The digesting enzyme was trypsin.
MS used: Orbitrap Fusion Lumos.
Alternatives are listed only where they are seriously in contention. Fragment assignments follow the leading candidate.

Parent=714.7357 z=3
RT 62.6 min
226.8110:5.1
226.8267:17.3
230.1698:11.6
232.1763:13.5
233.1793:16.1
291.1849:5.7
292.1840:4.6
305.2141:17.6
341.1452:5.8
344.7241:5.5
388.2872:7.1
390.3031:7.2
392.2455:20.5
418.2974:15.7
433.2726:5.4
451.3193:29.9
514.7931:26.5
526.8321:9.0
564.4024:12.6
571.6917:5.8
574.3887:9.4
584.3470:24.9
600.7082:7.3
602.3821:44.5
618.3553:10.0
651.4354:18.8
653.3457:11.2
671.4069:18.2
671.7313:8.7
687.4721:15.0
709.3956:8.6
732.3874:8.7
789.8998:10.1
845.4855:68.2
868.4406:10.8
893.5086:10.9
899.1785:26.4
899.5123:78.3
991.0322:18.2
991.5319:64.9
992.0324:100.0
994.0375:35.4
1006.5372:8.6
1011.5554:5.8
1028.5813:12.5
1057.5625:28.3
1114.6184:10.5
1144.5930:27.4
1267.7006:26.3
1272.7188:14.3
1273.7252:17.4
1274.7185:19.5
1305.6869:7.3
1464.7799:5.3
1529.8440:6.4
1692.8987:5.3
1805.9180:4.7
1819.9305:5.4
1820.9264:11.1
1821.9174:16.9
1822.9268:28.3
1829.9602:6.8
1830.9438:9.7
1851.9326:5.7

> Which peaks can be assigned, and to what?
y1 +K(+304.21) at 451.3193, y2 +L at 564.4024, y3 +S at 651.4354, y6 +YNW at 1114.6184, b1 +(+304.21)-Q at 433.2726, b3^2 +VR at 344.7241, b7 at 1028.5813, b7^2 at 514.7931, b9 +YN at 1305.6869, b9^2 at 653.3457, b11^2 +WS at 789.8998, y12-NH3 at 1692.8987, b7-NH3 at 1011.5554, intact tag at 305.2141

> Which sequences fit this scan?
(+304.21)-QVRPGADYNWSLK(+304.21), firm, 99%

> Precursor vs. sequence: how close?
Theoretical m/z = 714.7366, thus error = -1.2 ppm.

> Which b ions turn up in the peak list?
b1, b3, b7, b9 and b11.